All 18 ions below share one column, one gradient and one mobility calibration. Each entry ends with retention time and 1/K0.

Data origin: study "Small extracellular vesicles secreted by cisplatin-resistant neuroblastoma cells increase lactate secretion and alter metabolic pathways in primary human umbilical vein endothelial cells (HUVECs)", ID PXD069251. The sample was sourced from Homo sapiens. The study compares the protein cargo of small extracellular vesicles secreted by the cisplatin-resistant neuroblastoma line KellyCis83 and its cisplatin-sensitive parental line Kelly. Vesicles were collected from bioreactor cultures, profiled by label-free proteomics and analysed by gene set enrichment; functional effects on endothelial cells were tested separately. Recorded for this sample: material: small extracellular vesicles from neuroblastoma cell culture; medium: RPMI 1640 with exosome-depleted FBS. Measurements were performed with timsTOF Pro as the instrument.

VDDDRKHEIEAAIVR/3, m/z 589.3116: 17.4 min, 1/K0 0.869
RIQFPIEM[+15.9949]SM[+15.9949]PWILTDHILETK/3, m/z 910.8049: 47.9 min, 1/K0 1.005
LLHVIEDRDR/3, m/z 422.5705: 14.4 min, 1/K0 0.751
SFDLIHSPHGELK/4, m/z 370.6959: 24.0 min, 1/K0 0.751
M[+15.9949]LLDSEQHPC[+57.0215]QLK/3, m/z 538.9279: 18.4 min, 1/K0 0.857
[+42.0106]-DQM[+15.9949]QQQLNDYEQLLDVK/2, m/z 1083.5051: 45.1 min, 1/K0 1.202
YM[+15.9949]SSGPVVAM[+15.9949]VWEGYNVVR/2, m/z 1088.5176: 42.4 min, 1/K0 1.196
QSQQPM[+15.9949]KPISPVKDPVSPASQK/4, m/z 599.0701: 15.9 min, 1/K0 0.895
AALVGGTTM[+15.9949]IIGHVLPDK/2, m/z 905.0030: 36.9 min, 1/K0 1.213
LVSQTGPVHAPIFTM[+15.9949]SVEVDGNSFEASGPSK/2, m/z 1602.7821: 38.5 min, 1/K0 1.391
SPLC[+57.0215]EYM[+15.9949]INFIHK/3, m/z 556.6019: 34.0 min, 1/K0 0.841
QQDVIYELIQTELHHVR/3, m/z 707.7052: 48.8 min, 1/K0 0.920
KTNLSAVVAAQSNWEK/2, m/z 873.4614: 26.6 min, 1/K0 1.085
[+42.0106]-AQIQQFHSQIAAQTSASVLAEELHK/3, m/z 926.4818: 37.4 min, 1/K0 1.154
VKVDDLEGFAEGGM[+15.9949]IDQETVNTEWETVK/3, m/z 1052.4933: 42.8 min, 1/K0 1.020
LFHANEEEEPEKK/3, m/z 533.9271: 10.4 min, 1/K0 0.822
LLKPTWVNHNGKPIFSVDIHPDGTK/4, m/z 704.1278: 33.8 min, 1/K0 0.977
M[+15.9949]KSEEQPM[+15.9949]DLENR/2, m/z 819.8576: 10.3 min, 1/K0 1.016